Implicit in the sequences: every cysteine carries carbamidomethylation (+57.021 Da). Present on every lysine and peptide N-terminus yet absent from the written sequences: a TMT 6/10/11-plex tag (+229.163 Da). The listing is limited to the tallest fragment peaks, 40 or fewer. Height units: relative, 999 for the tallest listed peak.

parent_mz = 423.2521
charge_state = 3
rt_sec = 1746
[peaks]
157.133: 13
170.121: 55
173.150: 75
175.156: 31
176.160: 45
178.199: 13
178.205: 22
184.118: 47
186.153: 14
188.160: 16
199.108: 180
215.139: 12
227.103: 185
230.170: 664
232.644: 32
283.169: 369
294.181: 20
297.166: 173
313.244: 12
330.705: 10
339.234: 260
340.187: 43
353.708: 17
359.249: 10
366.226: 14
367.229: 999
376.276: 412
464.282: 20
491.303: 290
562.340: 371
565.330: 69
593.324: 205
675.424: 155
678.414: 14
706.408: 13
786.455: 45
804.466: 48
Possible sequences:
1) HPELADK: 0.99
Calculated monoisotopic mass: 1266.7338 Da | Precursor mass error: +0.5 ppm | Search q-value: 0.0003
Peak labels: 184.118 = b_1²⁺ | 199.108 = internal-PE-CO | 227.103 = internal-PE | 230.170 = intact tag | 232.644 = b_2²⁺ | 297.166 = b_3²⁺ | 339.234 = a_1 | 340.187 = internal-PEL | 353.708 = b_4²⁺ | 359.249 = y_1-NH3 | 367.229 = b_1 | 376.276 = y_1 | 464.282 = b_2 | 491.303 = y_2 | 562.340 = y_3 | 565.330 = a_3 | 593.324 = b_3 | 675.424 = y_4 | 678.414 = a_4 | 706.408 = b_4 | 786.455 = y_5-H2O | 804.466 = y_5

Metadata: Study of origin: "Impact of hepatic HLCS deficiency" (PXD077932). Derived from Mus musculus. Recorded for this sample: run type: fraction series; material: liver; genotype: Hlcs floxed; time: 24 h fasted; tmt mix: eGFP-injected control and iCre-injected Hlcs liver knockout; fraction: 15. Enzyme used for proteolysis: trypsin. Acquisition details: instrument Orbitrap Fusion Lumos, fragmentation HCD.